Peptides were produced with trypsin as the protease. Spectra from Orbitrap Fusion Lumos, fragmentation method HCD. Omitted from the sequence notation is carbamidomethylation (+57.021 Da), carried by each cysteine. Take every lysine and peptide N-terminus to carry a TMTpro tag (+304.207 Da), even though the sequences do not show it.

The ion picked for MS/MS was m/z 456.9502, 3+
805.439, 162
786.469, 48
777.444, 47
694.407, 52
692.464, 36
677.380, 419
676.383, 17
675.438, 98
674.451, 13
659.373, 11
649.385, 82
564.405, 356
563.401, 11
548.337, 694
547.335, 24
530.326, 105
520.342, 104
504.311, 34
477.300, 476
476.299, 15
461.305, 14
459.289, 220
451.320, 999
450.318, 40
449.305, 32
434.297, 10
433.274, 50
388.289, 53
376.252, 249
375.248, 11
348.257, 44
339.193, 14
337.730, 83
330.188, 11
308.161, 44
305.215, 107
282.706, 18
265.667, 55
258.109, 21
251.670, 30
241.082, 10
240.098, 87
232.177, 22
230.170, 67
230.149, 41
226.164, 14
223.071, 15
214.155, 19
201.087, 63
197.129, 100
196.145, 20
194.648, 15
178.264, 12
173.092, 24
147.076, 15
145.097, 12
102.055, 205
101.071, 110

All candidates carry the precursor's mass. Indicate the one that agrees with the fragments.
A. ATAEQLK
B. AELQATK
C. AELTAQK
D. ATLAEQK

Answer: A, ATAEQLK. Match counts for b and y ions: 10 for A, 3 for B, 3 for C and 4 for D.

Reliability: high, 99%
Ions assigned: 451.320 is y1 | 226.164 is y1^2 | 564.405 is y2 | 282.706 is y2^2 | 692.464 is y3 | 376.252 is b1 | 477.300 is b2 | 548.337 is b3 | 677.380 is b4 | 805.439 is b5 | 434.297 is y1-17 | 674.451 is y3-18 | 675.438 is y3-17 | 459.289 is b2-18 | 530.326 is b3-18 | 659.373 is b4-18 | 348.257 is a1 | 449.305 is a2 | 520.342 is a3 | 649.385 is a4 | 777.444 is a5 | 145.097 is TA-28 internal | 173.092 is TA internal | 201.087 is AE internal | 240.098 is EQ-18 internal | 258.109 is EQ internal | 101.071 is immonium Q | 102.055 is immonium E | 305.215 is intact tag